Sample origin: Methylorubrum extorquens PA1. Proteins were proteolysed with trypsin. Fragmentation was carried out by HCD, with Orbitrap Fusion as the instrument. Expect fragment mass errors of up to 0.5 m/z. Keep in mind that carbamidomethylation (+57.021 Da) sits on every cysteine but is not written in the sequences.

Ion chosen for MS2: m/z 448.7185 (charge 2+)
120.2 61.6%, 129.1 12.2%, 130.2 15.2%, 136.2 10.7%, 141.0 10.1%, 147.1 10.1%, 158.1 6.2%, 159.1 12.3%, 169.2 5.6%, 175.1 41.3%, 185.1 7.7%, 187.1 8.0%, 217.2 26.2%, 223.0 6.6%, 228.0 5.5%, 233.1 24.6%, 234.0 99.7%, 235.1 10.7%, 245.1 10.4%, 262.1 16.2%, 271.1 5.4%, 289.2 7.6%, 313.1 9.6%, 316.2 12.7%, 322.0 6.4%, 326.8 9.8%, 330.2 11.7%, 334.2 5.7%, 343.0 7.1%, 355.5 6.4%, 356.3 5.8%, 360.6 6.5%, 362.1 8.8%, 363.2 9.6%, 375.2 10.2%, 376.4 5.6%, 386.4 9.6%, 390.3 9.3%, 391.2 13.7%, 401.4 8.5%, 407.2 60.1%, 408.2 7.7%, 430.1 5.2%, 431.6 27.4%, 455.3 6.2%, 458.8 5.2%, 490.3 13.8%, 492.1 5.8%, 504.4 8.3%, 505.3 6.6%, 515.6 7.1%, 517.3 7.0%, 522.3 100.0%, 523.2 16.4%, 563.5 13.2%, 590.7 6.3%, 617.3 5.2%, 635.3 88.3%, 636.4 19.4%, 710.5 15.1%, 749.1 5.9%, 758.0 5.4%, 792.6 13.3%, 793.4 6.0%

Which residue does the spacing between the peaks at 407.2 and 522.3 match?
The gap amounts to 115.1; the matching residue is aspartate (D) at residue mass 115.0.

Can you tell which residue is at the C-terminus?
Arginine, written R.

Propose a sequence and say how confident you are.
* NFIDTMR (0.90)

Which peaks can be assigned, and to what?
175.1 y1 +R, 407.2 y3 +TM, 522.3 y4 +D, 635.3 y5 +I, 262.1 b2 +NF, 375.2 b3 +I, 490.3 b4 +D, 158.1 y1-NH3, 289.2 y2-NH3, 617.3 y5-H2O, 245.1 b2-NH3, 234.0 a2, 120.2 immonium F, 408.2 y3 isotope, 523.2 y4 isotope, 636.4 y5 isotope

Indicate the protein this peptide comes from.
Trehalose-6-phosphate synthase (otsA, A0A1S1P7S5), residues 200 to 206.